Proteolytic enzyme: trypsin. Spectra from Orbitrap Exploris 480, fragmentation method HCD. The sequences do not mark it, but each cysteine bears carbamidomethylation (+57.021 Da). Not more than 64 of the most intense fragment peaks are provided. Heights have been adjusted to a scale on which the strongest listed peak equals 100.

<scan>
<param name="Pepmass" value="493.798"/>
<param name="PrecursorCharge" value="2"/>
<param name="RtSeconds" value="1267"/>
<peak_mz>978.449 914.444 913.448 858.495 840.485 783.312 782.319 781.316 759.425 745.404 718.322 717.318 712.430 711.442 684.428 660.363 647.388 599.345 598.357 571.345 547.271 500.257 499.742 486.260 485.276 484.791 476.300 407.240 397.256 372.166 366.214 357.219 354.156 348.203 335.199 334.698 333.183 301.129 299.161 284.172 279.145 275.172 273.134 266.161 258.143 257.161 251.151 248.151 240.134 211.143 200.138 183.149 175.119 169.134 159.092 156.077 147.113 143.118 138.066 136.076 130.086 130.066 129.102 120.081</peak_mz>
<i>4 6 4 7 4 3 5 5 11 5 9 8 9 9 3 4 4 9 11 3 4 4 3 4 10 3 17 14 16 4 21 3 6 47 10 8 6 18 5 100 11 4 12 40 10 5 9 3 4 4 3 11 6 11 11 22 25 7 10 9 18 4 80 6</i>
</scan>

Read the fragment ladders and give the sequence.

In neutral form, the 2+ precursor at m/z 493.798 has a mass of 985.581 Da.

The y-ion series, read from the C-terminus, with a start of 19.018 (water plus a proton):
y1 147.113: +128.095 = K
y2 275.172: +128.059 = Q
y ion 745.404: +470.232 = a gap, left open
y ion 858.495: +113.091 = L/I
What remains between the final y ion and the whole peptide (MH+)? 128.09 = K

For the b series, read from the N-terminus and start from a proton (1.007):
b ion 357.219: +356.212 = a gap, left open
b ion 486.260: +129.041 = E
b ion 599.345: +113.085 = L/I
b ion 712.430: +113.085 = L/I
b ion 840.485: +128.055 = Q
Last b ion to MH+ minus water: 128.09 = K

Between the cleavages of b 357.219 and y 745.404, by the precursor mass: 115.03 = D

Peptide: KLDEIIQK | calculated mass: 985.581 Da. These steps cannot tell L from I.

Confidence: very high, 99%
Annotation: 129.102 (y1-H2O+), 130.086 (y1-NH3+), 147.113 (y1+), 257.161 (y2-H2O+), 258.143 (y2-NH3+), 275.172 (y2+), 348.203 (b6-NH3++), 357.219 (b3+), 484.791 (precursor-H2O++), 485.276 (precursor-NH3++), 486.260 (b4+), 571.345 (a5+), 599.345 (b5+), 684.428 (a6+), 712.430 (b6+), 745.404 (y6+), 840.485 (b7+), 858.495 (y7+)